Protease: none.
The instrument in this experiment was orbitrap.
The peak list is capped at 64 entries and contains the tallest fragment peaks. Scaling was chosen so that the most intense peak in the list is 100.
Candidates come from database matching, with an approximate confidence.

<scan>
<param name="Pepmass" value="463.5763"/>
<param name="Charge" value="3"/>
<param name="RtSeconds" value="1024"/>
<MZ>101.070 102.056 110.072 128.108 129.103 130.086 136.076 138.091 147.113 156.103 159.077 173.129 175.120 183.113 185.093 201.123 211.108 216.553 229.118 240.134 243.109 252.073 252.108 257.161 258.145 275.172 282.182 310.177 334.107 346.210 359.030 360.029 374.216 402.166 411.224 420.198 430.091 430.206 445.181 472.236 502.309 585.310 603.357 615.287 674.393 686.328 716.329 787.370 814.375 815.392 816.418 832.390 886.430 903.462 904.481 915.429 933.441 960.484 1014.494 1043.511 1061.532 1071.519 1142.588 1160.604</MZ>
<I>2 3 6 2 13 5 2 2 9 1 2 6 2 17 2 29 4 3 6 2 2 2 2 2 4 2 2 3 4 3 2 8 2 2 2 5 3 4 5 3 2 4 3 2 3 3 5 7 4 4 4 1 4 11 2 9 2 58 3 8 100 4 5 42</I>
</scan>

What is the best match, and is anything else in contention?
EVVTGSGRQEAQK
Confidence in the match: very high, 99%
Other candidates: none in contention

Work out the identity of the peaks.
ion	m/z
y1	147.11
y2	275.17
y2++	138.09
y3	346.21
y8	903.46
y9	960.48
y10	1061.53
y11	1160.60
b2	229.12
b10	1043.51
y1-H2O	129.10
y1-NH3	130.09
y2-H2O	257.16
y2-NH3	258.15
y8-NH3	886.43
y9-NH3++	472.24
y11-H2O	1142.59
b2-H2O	211.11
b3-H2O	310.18
b4-H2O	411.22
a1	102.06
a2	201.12
int(TG)	159.08
immonium Q	101.07

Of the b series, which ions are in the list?
b2 and b10.

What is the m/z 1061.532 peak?
The ion at m/z 1061.532 is y10, corresponding to the last 10 residues (TGSGRQEAQK), charge 1+.